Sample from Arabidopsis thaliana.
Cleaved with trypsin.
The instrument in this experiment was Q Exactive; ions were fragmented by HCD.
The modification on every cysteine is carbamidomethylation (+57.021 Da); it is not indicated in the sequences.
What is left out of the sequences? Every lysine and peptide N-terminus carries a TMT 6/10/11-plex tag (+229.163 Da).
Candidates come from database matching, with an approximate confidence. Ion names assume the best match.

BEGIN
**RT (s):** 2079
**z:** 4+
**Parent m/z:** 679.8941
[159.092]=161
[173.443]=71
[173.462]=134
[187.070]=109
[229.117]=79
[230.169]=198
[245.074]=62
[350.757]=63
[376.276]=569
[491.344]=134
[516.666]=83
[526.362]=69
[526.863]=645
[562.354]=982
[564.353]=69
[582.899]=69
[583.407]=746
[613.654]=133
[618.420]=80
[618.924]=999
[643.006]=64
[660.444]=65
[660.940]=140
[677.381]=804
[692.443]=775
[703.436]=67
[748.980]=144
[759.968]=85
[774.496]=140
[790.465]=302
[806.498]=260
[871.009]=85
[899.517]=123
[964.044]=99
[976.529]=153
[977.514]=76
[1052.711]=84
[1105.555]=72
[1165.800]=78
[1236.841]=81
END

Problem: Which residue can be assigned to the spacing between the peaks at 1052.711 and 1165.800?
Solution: A gap of 113.089 fits leucine or isoleucine (L/I), residue mass 113.084.

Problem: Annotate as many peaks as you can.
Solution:
mz,ion
376.276,y1 +K
562.354,y2 +W
677.381,y3 +D
790.465,y4 +L
976.529,y6 +GE
1105.555,y7 +E
350.757,b2++ +IK
491.344,b5++ +PLA
1052.711,b6 +A
526.863,b6++
1165.800,b7 +L
583.407,b7++
1236.841,b8 +A
618.924,b8++
692.443,b9++ +M(+15.99)
748.980,b10++ +I
806.498,b11++ +D
871.009,b12++ +E
899.517,b13++ +G
964.044,b14++ +E
187.070,int EG
229.117,int ID
245.074,int DE
159.092,imm. W
230.169,intact tag

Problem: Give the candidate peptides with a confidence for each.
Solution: IKPLAALAM(+15.99)IDEGELDWK
Reliability: 99%

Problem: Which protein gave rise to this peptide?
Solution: Soluble inorganic pyrophosphatase 6, chloroplastic (PPA6, Q9LXC9), residues 195 to 212 (shared; other genes: 1).

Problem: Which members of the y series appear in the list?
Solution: y1, y2, y3, y4, y6 and y7.